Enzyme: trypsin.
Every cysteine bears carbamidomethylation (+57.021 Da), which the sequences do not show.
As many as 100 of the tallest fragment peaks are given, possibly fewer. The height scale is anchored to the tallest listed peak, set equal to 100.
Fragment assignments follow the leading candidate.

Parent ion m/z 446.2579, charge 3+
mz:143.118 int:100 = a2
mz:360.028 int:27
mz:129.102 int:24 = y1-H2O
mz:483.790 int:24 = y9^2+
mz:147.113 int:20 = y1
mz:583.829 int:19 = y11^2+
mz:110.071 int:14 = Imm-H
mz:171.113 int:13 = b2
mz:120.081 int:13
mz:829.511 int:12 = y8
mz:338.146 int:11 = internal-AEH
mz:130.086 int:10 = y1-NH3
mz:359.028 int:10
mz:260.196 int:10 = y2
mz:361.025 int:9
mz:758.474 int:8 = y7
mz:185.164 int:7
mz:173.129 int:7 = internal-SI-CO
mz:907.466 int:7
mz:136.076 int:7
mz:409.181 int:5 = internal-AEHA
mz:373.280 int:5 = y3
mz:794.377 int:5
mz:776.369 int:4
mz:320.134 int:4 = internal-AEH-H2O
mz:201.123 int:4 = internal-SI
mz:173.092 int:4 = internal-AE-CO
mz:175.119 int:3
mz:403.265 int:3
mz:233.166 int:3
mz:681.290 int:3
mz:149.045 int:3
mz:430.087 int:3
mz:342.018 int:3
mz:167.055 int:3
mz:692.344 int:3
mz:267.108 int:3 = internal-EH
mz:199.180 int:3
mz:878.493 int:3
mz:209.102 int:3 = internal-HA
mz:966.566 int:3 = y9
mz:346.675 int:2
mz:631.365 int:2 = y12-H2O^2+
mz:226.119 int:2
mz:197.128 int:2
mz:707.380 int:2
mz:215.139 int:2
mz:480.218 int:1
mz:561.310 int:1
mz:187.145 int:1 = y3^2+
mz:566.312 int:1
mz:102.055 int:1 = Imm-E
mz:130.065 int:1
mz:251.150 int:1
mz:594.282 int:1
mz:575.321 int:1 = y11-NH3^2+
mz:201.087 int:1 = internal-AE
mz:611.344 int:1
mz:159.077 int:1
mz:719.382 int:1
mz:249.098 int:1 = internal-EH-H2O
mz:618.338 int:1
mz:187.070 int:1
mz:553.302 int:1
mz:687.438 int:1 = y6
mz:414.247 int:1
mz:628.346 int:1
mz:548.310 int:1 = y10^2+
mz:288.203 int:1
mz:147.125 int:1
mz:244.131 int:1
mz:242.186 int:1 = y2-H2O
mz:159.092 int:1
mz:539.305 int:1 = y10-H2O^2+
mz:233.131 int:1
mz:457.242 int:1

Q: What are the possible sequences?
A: GIAEHAANSILIK
Est. probability: 99%
Close rivals: none close